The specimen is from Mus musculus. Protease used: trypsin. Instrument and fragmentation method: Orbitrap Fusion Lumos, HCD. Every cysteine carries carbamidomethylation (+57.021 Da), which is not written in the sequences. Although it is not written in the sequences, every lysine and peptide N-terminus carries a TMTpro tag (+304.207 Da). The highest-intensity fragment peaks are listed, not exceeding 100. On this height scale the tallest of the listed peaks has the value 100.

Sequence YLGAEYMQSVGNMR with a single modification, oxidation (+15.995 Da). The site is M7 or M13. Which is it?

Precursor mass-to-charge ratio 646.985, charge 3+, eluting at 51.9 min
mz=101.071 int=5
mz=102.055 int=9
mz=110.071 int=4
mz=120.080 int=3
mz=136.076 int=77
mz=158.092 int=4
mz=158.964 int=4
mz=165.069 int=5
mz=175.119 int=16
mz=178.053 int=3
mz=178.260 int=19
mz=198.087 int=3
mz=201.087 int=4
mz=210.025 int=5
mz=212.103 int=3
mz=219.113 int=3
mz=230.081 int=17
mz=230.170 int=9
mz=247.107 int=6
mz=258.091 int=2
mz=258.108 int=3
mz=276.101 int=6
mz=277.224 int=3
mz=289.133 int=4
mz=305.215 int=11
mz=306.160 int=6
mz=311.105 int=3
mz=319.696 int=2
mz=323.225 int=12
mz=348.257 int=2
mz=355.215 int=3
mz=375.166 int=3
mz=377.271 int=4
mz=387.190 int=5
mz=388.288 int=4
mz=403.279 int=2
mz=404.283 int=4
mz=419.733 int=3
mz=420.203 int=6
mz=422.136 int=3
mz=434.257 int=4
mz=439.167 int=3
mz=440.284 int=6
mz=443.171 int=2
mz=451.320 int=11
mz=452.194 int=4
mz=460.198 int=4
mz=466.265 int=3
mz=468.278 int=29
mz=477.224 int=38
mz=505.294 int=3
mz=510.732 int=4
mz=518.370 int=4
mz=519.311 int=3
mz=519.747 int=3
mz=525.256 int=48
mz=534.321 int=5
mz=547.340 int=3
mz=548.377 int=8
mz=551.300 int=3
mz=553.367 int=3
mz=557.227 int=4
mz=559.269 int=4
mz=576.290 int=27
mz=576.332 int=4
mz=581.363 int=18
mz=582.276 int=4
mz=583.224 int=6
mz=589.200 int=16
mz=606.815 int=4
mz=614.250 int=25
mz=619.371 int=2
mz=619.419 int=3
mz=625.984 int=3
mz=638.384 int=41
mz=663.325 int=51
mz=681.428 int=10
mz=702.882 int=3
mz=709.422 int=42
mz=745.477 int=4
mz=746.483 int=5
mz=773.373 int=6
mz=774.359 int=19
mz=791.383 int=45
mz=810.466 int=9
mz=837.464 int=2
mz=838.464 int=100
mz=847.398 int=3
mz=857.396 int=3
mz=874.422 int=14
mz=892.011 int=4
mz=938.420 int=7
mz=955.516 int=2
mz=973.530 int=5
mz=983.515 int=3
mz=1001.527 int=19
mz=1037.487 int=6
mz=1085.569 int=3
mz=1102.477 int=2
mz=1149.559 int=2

The modification resides on M7; written in full, YLGAEYM(+15.99)QSVGNMR. On the basis of y4 at 477.224, y6 at 663.325 and y7 at 791.383, the site that fits is M7, not M13.

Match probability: 99%
Labelled peaks:
m/z 101.07: Q immonium
m/z 102.06: E immonium
m/z 136.08: Y immonium
m/z 158.09: y1-NH3
m/z 175.12: y1
m/z 201.09: internal AE
m/z 258.11: internal GAE
m/z 276.10: internal M(+15.99)Q
m/z 289.13: y2-NH3
m/z 305.22: intact tag
m/z 306.16: y2
m/z 311.11: internal YM(+15.99)
m/z 387.19: y7-H2O^2
m/z 420.20: y3
m/z 439.17: internal YM(+15.99)Q
m/z 440.28: a1
m/z 460.20: y4-NH3
m/z 468.28: b1
m/z 477.22: y4
m/z 553.37: a2
m/z 559.27: y5-NH3
m/z 576.29: y5
m/z 581.36: b2
m/z 638.38: b3
m/z 663.33: y6
m/z 681.43: a4
m/z 709.42: b4
m/z 773.37: y7-H2O
m/z 774.36: y7-NH3
m/z 791.38: y7
m/z 810.47: a5
m/z 838.46: b5
m/z 874.42: y8-CH4SO
m/z 938.42: y8
m/z 973.53: a6
m/z 983.52: b6-H2O
m/z 1001.53: b6
m/z 1037.49: y9-CH4SO